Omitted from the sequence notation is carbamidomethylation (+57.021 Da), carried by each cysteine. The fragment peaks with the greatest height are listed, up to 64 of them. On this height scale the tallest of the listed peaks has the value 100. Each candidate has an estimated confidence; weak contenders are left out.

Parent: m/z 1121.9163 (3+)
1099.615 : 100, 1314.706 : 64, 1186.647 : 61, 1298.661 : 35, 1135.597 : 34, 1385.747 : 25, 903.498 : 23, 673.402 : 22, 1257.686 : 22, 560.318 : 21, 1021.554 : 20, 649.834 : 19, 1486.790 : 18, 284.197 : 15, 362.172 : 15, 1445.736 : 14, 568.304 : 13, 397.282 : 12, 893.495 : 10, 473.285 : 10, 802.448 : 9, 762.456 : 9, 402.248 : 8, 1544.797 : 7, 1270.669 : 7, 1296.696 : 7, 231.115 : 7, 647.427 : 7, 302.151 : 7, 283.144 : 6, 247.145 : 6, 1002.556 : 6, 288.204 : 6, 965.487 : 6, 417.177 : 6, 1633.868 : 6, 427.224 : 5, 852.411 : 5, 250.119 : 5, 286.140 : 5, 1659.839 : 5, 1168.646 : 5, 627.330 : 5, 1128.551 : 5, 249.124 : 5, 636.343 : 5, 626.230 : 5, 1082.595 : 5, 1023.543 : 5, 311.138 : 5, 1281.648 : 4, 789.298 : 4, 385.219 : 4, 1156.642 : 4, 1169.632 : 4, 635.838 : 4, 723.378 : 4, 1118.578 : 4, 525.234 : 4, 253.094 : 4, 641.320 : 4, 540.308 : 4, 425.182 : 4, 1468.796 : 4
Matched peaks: 231.115 int(FT-H2O) | 247.145 int(FV) | 249.124 int(FT) | 253.094 int(HD) | 283.144 int(YF-CO) | 284.197 b3 | 286.140 int(VDA) | 288.204 y2 | 311.138 int(YF) | 362.172 int(FVD) | 385.219 y3-NH3 | 397.282 b4 | 402.248 y3 | 425.182 int(NYF) | 473.285 y4 | 525.234 int(YFVD) | 540.308 int(PVTEL) | 560.318 y5 | 568.304 b10^2+ | 641.320 b11-NH3^2+ | 647.427 b6 | 649.834 b11^2+ | 673.402 y6 | 762.456 b7 | 802.448 y7 | 893.495 b8 | 903.498 y8 | 1002.556 y9 | 1021.554 b9 | 1082.595 y10-NH3 | 1099.615 y10 | 1118.578 b10-NH3 | 1135.597 b10 | 1168.646 y11-H2O | 1186.647 y11 | 1257.686 y12 | 1270.669 a11 | 1281.648 b24^2+ | 1296.696 y13-H2O | 1298.661 b11 | 1314.706 y13 | 1385.747 y14 | 1445.736 b12 | 1486.790 y15 | 1544.797 b13 | 1633.868 y16 | 1659.839 b14
Best hit: AVLLIHDMQNYFVDAFTAGASPVTELSANIR
ID confidence: very likely
Modified residues: none | Precursor error: +9.0 ppm | Matched intensity: 89% | Cleavages seen: 26 of 30 | Precursor neutral mass: 3362.727 Da | Residues the ladder does not order: A1-L3, I5-H6, I30-R31

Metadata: Sample source (organism): Bacillus subtilis. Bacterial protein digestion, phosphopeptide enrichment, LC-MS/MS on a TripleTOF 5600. Sample details: extract: phosphopeptide enrichment. The proteins had been digested by trypsin. Mass spectrometer: TripleTOF 5600.